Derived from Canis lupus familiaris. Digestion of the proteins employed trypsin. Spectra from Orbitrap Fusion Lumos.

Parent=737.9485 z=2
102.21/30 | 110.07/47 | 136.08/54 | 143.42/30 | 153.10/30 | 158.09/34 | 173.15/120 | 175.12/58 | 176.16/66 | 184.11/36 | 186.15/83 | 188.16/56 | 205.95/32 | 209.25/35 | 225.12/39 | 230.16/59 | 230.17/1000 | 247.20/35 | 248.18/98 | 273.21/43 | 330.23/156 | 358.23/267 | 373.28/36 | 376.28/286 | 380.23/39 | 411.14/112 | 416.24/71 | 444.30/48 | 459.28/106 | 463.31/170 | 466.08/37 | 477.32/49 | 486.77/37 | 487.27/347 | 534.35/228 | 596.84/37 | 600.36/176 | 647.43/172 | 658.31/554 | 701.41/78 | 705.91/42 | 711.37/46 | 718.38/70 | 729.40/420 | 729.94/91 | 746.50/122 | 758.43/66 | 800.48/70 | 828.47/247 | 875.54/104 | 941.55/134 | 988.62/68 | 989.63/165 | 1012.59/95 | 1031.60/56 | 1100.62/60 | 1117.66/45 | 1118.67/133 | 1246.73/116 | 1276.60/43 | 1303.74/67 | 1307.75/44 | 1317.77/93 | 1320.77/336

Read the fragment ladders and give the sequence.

The precursor is at m/z 737.9485, its charge is 2+, and its neutral mass is 1473.882 Da.

From the C-terminus, the y series, with water plus one proton (19.018) as its origin:
y1 376.28: +357.26 = K(+229.16)
y2 463.31: +87.03 = S
y3 534.35: +71.04 = A
y4 647.43: +113.08 = L/I
y5 746.50: +99.07 = V
y6 875.54: +129.04 = E
y7 988.62: +113.08 = L/I
y8 1117.66: +129.04 = E
From the last y ion to the whole peptide (MH+): 357.23 = Q with the terminal +229.16

Stepping through the b ions from the N-terminus, beginning from a proton (1.007):
b1 358.23: +357.22 = Q with the terminal +229.16
b2 487.27: +129.04 = E
b3 600.36: +113.09 = L/I
b4 729.40: +129.04 = E
b5 828.47: +99.07 = V
b6 941.55: +113.08 = L/I
b7 1012.59: +71.04 = A
End of the b ladder to MH+ - H2O: 444.29 = perhaps K(+229.16) + S (order unknown)

The spectrum matches [+229.1629]-QELEVLASK[+229.1629], whose calculated mass is 1473.881 Da. The mass differences alone cannot distinguish L from I.

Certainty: very strong
Ions assigned:
mz,ion
230.17,intact tag
330.23,a1+
358.23,b1+
376.28,y1+
459.28,a2+
463.31,y2+
487.27,b2+
534.35,y3+
600.36,b3+
647.43,y4+
701.41,a4+
729.40,b4+
746.50,y5+
828.47,b5+
875.54,y6+
941.55,b6+
988.62,y7+
1012.59,b7+
1117.66,y8+